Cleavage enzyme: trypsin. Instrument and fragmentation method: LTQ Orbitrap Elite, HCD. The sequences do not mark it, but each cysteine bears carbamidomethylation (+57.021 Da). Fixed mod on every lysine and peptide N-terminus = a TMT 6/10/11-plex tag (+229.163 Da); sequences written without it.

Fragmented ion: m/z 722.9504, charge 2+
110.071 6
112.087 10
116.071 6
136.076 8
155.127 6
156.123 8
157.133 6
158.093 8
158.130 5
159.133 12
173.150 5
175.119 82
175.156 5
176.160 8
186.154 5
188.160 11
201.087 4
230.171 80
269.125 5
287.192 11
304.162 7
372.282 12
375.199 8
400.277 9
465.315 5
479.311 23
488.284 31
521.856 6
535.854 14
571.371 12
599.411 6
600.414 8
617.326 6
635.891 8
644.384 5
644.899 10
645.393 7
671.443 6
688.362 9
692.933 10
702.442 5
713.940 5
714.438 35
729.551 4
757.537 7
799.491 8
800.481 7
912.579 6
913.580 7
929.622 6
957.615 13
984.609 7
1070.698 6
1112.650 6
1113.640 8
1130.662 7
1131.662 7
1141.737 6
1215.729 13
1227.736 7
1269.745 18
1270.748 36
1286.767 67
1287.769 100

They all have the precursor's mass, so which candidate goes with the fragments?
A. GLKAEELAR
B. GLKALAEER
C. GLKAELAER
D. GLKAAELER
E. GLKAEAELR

Select C (GLKAELAER). Count the b and y ions that match: 10 for A, 10 for B, 16 for C, 10 for D and 10 for E.

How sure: secure
Peak assignments:
  175.119 y(1)
  230.171 tag ion
  714.438 prec-NH3²⁺
  488.284 y(4)
  479.311 b(5)²⁺
  535.854 b(6)²⁺
  957.615 b(5)
  372.282 a(2)
  571.371 b(7)²⁺
  287.192 b(1)
  112.087 imm(R-NH3)
  688.362 y(6)
  400.277 b(2)
  635.891 b(8)²⁺
  158.093 y(1)-NH3
  375.199 y(3)
  757.537 b(3)
  304.162 y(2)
  1141.737 b(7)
  617.326 y(5)
  1070.698 b(6)
  929.622 a(5)
  713.940 prec-H2O²⁺